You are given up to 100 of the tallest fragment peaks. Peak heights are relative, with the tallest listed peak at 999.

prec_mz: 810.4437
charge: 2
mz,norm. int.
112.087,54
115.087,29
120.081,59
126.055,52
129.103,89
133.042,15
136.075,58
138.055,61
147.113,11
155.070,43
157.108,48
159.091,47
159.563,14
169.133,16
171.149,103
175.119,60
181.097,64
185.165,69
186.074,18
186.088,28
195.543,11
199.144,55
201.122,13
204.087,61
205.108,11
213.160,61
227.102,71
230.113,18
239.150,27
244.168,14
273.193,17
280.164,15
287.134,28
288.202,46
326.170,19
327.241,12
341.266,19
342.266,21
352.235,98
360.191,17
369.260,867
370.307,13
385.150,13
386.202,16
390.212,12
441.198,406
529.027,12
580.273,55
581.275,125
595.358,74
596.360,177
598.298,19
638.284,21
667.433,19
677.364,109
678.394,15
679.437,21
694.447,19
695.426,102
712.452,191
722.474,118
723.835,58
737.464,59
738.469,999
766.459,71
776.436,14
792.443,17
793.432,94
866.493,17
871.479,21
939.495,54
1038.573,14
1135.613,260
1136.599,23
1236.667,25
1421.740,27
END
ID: VVGQTPVYVPYEIR
Confidence: strong
Competing matches: n/a
Modifications: none | Calculated mass: 1618.8719 Da | Intensity explained: 16% | Backbone bonds with an ion: 9 of 13 | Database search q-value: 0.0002 | Residues the ladder does not order: G3-Q4, P10-E12
Fragment ions: immonium R-NH3 (112.087); immonium Y (136.075); y1-H2O (157.108); a2 (171.149); y1 (175.119); b2 (199.144); y2 (288.202); y5 (677.364); y6 (776.436); y7 (939.495); y8 (1038.573); y9 (1135.613); y10 (1236.667); y12 (1421.740)

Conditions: Sample origin: Homo sapiens. Sample conditions: material: cerebrospinal fluid. Digest: trypsin. Instrument of acquisition: Q Exactive. The peak lists were processed by MaxQuant, which moves fragments of known charge to their 1+ m/z.